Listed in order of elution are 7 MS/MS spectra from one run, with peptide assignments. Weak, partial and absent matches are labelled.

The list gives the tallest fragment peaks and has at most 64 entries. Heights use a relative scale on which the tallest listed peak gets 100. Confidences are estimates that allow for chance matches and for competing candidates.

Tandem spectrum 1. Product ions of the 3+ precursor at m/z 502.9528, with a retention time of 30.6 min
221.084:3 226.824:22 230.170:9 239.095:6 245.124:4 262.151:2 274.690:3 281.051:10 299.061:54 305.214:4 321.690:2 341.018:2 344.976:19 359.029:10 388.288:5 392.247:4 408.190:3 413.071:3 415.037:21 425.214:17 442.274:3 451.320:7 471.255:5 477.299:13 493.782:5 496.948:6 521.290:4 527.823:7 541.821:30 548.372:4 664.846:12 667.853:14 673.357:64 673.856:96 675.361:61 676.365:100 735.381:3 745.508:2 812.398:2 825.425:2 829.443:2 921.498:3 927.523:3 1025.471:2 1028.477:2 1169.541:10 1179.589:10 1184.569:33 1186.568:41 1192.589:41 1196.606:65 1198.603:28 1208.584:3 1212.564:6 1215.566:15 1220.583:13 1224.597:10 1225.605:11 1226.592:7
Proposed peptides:
#1 (tmtpro)-SEK(tmtpro)EYSR, 0.75
Neutral mass: 1505.837 Da
What each peak is: 541.821: b4²⁺; 425.214: y3; 477.299: b3²⁺; 496.948: precursor-H2O³⁺; 493.782: y5²⁺; 521.290: b2; 245.124: y2-NH3; 392.247: b1; 305.214: cleaved tag; 408.190: y3-NH3; 262.151: y2

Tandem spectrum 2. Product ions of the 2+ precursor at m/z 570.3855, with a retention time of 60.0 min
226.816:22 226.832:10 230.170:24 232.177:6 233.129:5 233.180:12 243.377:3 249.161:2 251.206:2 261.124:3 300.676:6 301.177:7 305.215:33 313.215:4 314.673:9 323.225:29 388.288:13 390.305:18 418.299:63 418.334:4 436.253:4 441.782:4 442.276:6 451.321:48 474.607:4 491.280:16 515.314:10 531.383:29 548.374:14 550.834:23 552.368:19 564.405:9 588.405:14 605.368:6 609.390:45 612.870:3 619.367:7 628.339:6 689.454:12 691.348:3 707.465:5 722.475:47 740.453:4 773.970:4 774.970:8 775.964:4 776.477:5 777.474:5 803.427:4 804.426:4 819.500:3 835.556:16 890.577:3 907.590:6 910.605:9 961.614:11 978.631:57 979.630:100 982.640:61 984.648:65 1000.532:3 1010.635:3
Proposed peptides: no confident match
Neutral mass: 1138.756 Da

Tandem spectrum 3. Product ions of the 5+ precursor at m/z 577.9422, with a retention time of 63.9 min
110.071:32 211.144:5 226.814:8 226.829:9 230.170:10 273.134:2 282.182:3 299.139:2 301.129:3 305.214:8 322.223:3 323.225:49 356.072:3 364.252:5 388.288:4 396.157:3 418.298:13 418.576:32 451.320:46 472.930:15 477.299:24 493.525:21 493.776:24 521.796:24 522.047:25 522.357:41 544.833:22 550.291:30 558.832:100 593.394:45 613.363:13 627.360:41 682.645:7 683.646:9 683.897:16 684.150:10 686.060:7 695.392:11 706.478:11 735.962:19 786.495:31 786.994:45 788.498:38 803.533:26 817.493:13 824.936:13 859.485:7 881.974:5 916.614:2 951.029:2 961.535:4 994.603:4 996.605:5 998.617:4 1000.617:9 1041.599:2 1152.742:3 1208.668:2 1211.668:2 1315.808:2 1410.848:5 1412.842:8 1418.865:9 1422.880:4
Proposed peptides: none found
Neutral mass: 2884.675 Da

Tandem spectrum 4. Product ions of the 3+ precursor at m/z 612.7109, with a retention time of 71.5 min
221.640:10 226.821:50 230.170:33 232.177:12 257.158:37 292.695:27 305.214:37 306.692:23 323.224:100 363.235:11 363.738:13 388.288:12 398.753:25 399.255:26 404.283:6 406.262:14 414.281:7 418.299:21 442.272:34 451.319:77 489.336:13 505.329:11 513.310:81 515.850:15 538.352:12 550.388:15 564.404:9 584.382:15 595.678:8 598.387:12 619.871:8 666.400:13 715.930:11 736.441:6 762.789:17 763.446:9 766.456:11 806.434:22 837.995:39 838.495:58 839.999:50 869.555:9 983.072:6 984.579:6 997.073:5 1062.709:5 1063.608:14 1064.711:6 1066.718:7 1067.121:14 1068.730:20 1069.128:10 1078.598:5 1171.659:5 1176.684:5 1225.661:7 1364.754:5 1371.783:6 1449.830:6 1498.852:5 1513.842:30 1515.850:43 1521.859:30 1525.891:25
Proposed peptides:
#1 (tmtpro)-TVWDK(tmtpro)FK(tmtpro), 0.75
Neutral mass: 1835.111 Da
What each peak is: 451.319: y1; 305.214: cleaved tag; 806.434: b4; 515.850: y3²⁺; 406.262: b1; 666.400: y5²⁺; 598.387: y2; 505.329: b2; 715.930: y6²⁺; 619.871: b5²⁺

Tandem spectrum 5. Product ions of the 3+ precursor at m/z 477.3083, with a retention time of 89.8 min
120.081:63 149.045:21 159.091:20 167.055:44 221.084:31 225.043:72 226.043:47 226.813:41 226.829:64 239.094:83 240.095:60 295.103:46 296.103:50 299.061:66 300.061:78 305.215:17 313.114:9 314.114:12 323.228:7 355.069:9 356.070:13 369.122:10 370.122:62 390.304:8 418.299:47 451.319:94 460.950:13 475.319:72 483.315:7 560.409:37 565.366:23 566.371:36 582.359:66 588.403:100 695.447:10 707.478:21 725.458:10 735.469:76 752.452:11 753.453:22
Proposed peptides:
#1 (tmtpro)-LGLFLMK(tmtpro), 0.90
Neutral mass: 1428.903 Da
What each peak is: 588.403: b3; 451.319: y1; 735.469: b4; 475.319: b2; 582.359: y2; 120.081: F immonium; 418.299: b1; 560.409: a3; 707.478: a4; 305.215: cleaved tag; 695.447: y3; 390.304: a1

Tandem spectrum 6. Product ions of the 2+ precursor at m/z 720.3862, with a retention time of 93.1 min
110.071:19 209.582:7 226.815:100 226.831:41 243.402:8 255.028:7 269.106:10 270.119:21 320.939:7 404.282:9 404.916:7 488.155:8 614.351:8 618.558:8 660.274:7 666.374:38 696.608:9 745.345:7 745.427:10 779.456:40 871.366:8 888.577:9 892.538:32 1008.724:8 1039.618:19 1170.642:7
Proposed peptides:
#1 (tmtpro)-VFDILFMHN, 0.90
Neutral mass: 1438.758 Da
What each peak is: 779.456: b4; 666.374: b3; 892.538: b5; 270.119: y2; 110.071: H immonium; 1039.618: b6; 269.106: internal MH; 404.282: b1; 1170.642: b7

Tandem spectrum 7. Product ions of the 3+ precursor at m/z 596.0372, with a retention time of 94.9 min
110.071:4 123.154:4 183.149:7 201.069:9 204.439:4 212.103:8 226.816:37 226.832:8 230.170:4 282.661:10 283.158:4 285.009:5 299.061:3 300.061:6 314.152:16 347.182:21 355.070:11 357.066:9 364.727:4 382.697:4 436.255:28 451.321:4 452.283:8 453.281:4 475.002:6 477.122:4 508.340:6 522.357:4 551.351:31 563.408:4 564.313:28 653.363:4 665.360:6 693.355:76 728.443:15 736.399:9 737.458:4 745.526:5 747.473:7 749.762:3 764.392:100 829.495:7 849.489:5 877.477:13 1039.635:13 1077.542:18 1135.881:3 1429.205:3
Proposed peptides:
#1 (tmtpro)-FVPVPLTPLMVIR, 0.75
Neutral mass: 1785.090 Da
What each peak is: 551.351: b2; 728.443: y6; 1039.635: y9; 452.283: b1; 747.473: b4; 829.495: y7; 364.727: y6²⁺

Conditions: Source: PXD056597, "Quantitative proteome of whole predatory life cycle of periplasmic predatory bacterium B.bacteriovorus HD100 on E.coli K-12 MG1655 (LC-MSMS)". Organism: Bdellovibrio bacteriovorus HD100. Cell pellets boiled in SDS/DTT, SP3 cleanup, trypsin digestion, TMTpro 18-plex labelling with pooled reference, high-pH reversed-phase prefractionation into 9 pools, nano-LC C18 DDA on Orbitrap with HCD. Sample conditions: strain: HD100 and K-12 MG1655; material: cell pellet; genotype: wild type; medium: Ca/HEPES buffer. Proteolysis was carried out with trypsin. Which instrument? Orbitrap Fusion Lumos.